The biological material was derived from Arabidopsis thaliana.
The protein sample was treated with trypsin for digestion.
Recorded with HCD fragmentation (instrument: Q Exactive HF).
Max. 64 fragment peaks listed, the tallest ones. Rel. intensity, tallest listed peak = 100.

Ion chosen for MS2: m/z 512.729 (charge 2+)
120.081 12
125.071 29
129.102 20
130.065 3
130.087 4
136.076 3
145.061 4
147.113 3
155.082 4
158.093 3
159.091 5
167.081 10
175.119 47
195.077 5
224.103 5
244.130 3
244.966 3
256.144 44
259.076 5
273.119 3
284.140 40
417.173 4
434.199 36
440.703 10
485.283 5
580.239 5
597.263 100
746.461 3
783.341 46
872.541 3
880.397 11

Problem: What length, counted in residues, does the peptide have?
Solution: The peptide has 9 residues.

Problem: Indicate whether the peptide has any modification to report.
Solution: No.

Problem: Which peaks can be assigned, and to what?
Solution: {"175.119": "y1", "434.199": "y4", "597.263": "y5", "783.341": "y6", "880.397": "y7", "440.703": "y7++", "145.061": "b2", "158.093": "y1-NH3", "273.119": "y2-NH3", "417.173": "y4-NH3", "580.239": "y5-NH3", "224.103": "b3-H2O", "256.144": "int PW-CO", "284.140": "int PW", "136.076": "Imm-Y", "159.091": "Imm-W"}

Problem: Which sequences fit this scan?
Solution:
- GSPWYGSDR, probability 99%

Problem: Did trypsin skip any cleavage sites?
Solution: None.